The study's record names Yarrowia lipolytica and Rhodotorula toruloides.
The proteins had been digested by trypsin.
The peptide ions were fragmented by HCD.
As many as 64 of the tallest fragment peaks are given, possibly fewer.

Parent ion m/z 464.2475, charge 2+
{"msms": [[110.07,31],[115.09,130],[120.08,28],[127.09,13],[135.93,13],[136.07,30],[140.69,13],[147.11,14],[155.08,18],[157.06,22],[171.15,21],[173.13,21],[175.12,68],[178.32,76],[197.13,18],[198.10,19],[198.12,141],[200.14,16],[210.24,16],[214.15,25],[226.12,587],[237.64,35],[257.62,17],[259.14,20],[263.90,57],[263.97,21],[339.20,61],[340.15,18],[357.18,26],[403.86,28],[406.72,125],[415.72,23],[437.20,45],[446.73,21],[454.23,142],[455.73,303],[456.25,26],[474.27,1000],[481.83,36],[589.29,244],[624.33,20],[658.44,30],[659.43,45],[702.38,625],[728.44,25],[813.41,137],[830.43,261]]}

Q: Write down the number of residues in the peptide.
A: 8 residues.

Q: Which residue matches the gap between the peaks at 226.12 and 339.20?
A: The distance between the peaks is 113.08, which fits the residue mass of leucine or isoleucine (L/I), 113.08.

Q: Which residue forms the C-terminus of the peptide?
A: The residue is arginine (R).

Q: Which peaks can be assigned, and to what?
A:
175.12 → y1 +R
474.27 → y4 +PTT
237.64 → y4^2
589.29 → y5 +D
702.38 → y6 +I
830.43 → y7 +Q
415.72 → y7^2
226.12 → b2 +PQ
339.20 → b3 +I
454.23 → b4 +D
259.14 → y2-NH3
813.41 → y7-NH3
406.72 → y7-H2O^2
437.20 → b4-NH3
198.12 → a2
455.73 → parent-NH3^2
357.18 → int. QID

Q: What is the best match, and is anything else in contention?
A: PQIDPTTR [99%]